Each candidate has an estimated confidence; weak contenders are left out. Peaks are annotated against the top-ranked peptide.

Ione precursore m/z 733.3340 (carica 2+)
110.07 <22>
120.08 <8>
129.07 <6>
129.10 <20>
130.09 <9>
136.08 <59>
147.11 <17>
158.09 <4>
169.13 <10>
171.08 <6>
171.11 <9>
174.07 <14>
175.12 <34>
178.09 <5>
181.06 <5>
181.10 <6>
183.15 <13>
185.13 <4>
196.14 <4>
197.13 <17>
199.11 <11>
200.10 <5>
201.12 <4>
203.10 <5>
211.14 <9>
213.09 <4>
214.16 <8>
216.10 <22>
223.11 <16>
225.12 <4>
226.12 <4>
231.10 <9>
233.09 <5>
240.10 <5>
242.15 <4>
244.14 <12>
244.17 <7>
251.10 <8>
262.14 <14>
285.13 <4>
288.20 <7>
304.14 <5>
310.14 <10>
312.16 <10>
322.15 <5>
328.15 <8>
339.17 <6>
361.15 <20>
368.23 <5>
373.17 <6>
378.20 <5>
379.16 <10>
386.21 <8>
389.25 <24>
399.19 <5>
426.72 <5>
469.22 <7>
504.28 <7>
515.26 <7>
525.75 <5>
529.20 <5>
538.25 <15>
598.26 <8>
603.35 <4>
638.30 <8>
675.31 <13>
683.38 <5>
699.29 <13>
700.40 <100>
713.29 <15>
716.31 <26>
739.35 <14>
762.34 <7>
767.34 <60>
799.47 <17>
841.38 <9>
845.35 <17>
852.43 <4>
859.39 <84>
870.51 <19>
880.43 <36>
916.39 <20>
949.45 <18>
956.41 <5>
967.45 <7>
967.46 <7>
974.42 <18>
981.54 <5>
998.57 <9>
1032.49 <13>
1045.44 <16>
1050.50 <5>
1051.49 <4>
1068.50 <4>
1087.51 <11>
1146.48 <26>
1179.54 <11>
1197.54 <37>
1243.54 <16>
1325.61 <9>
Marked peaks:
| m/z | ion |
|---|---|
| 110.07 | imm(H) |
| 120.08 | imm(F) |
| 129.10 | y1-H2O |
| 130.09 | y1-NH3 |
| 136.08 | imm(Y) |
| 147.11 | y1 |
| 223.11 | a2 |
| 233.09 | b2-H2O |
| 251.10 | b2 |
| 262.14 | y2 |
| 304.14 | PSH-H2O internal |
| 322.15 | PSH internal |
| 361.15 | b3-H2O |
| 373.17 | y3-H2O |
| 379.16 | b3 |
| 469.22 | PSHF internal |
| 529.20 | HFED internal |
| 538.25 | y4 |
| 598.26 | PSHFE internal |
| 675.31 | y5 |
| 713.29 | PSHFED internal |
| 762.34 | y6 |
| 841.38 | y7-H2O |
| 859.39 | y7 |
| 956.41 | y8-H2O |
| 974.42 | y8 |
| 1087.51 | y9 |
| 1197.54 | y10-H2O |
Ranking:
1. YSQIDPSHFEDK 0.99
PTMs: none
Molecular formula: C65H92N16O23
Calculated mass: 1464.6521 Da
Precursor mass error: +0.9 ppm
Cleavages seen: 9 of 11
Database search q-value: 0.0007
Measured neutral mass: 1464.653 Da
Cleavage: one end was not made by the enzyme

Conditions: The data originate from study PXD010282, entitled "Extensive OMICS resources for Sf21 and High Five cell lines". Species listed for the study: Spodoptera frugiperda and Trichoplusia ni. The enzyme used for digestion was trypsin. Multiply charged fragments may be listed at their singly charged m/z, since the data were charge-deconvoluted.